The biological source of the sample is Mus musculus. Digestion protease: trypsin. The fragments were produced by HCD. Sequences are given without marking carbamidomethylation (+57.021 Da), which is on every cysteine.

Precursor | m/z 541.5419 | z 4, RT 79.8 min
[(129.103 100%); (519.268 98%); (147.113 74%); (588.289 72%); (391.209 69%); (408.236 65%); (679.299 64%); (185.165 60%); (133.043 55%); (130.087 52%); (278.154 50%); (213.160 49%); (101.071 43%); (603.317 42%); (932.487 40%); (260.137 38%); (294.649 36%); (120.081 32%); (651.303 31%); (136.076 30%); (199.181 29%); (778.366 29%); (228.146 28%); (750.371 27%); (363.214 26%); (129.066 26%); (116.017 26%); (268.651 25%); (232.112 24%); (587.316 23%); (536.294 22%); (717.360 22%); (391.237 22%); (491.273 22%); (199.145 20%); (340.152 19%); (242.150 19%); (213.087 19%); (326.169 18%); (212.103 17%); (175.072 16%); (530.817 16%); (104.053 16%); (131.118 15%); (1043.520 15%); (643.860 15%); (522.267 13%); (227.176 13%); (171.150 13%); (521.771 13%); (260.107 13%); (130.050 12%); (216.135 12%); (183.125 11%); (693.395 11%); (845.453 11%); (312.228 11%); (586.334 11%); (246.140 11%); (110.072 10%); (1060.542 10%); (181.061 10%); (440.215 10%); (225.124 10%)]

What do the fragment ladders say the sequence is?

Precursor at m/z 541.5419 and 4+, hence neutral mass 2162.138 Da.

y-ion ladder, read starting at the C-terminus, from H2O plus a proton (19.018):
y1 147.113: +128.095 = K
y2 278.154: +131.041 = M
y3 391.237: +113.083 = L/I
y5 603.317: +212.080 = possibly D + P
y6 717.360: +114.043 = N
y7 845.453: +128.093 = K
y8 932.487: +87.034 = S
y9 1060.542: +128.055 = Q
MH+ - last y ion: 1102.60 = an unread stretch

b ladder, read from the N-terminal end, beginning with a proton (1.007):
b2 228.146: +227.139 = possibly A + R, or L/I + N, or Q + V
b3 391.209: +163.063 = Y
b4 519.268: +128.059 = Q
b5 679.299: +160.031 = C(+57.02)
b6 778.366: +99.067 = V

The complement of y 1060.542 lies 325.25 from b 778.366: an unread stretch

That gives {227.139}YQCV{325.25}QSKN{212.080}LMK; these steps do not settle the rest. L stands for leucine or isoleucine, which have the same mass.

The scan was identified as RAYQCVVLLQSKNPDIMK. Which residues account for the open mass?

Gap 227.139 -> RA (227.138)
Gap 325.25 -> VLL (325.237)
Gap 212.080 -> PD (212.080)
Its calculated mass is 2162.134 Da, and the precursor gives 2162.138.

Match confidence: high
Labelled peaks: 101.07 (imm(Q)), 104.05 (imm(M)), 129.10 (y_1-H2O), 130.09 (y_1-NH3), 133.04 (imm(C(cam))), 136.08 (imm(Y)), 147.11 (y_1), 171.15 (int VV-CO), 185.17 (int VL-CO), 199.15 (int VV), 199.18 (int LL-CO), 212.10 (int NP), 213.09 (int PD), 213.16 (int VL), 216.14 (int SK), 227.18 (int LL), 228.15 (b_2), 232.11 (int CV-CO), 242.15 (int LQ), 260.11 (int CV), 260.14 (b_4^2), 278.15 (y_2), 312.23 (int VVL), 326.17 (int PDI), 340.15 (b_5^2), 363.21 (a_3), 391.21 (b_3), 391.24 (y_3), 440.22 (int NPDI), 491.27 (a_4), 519.27 (b_4), 521.77 (y_9-H2O^2), 522.27 (y_9-NH3^2), 587.32 (y_10^2), 603.32 (y_5), 643.86 (y_11^2), 651.30 (a_5), 679.30 (b_5), 693.40 (y_12^2), 717.36 (y_6), 750.37 (a_6), 778.37 (b_6), 845.45 (y_7), 932.49 (y_8), 1043.52 (y_9-NH3), 1060.54 (y_9)